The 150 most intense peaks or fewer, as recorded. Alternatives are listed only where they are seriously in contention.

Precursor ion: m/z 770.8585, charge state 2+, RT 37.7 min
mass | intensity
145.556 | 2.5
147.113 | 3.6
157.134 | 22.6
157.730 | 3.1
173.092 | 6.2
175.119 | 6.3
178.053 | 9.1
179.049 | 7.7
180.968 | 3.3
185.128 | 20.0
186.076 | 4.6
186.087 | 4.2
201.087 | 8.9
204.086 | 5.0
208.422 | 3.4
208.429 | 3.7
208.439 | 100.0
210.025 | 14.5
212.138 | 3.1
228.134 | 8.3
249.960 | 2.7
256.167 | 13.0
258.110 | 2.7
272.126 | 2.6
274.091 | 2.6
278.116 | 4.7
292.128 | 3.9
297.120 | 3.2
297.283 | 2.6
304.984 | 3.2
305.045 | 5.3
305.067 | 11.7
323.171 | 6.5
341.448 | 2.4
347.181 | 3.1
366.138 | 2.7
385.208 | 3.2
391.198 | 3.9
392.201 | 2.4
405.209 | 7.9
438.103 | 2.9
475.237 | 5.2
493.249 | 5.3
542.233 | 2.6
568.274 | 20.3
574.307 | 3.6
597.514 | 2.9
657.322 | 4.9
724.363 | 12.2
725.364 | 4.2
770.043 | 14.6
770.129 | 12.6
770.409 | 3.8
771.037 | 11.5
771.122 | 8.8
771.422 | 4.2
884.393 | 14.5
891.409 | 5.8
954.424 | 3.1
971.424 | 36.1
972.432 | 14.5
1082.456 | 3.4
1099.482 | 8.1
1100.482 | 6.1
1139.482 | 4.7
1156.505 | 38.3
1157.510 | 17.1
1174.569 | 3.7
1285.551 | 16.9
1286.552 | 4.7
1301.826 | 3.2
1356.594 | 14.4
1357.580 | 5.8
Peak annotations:
175.119  y1 +R
405.209  y3 +TE
568.274  y4 +Y
724.363  y6 +GV
884.393  y7 +C[Carbamidomethyl]
971.424  y8 +S
1099.482  y9 +Q
1156.505  y10 +G
1285.551  y11 +E
1356.594  y12 +A
185.128  b2 +AL
256.167  b3 +A
385.208  b4 +E
657.322  b7 +GQS
1082.456  y9-NH3
1139.482  y10-NH3
157.134  a2
173.092  internal AE-CO
186.087  internal GQ
201.087  internal AE
258.110  internal AEG
725.364  y6 isotope
972.432  y8 isotope
1100.482  y9 isotope
1157.510  y10 isotope
1286.552  y11 isotope
Candidate peptides:
  ALAEGQSC[Carbamidomethyl]GVYTER [99%]
Chemical formula: C63H101N19O24S | Monoisotopic mass: 1539.6988 Da | Precursor error: +2.4 ppm | Explained intensity: 48% | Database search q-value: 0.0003 | Observed mass: 1539.702 Da | Residues whose order the peaks leave open: A1-L2, G9-V10, T12-E13

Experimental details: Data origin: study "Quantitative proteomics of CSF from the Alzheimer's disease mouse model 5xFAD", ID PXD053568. The biological source of the sample is Mus musculus. 5 µL CSF digested with LysC/trypsin in ammonium bicarbonate with deoxycholate, reduced and alkylated, STAGE-tip C18 desalting; EASY-nLC 1000, 120 min gradient, Q Exactive HF, DDA and DIA; label-free quantification. The sample: material: cerebrospinal fluid. Enzymatic digestion was performed using trypsin. The spectra come from Q Exactive HF, and fragmentation was by HCD.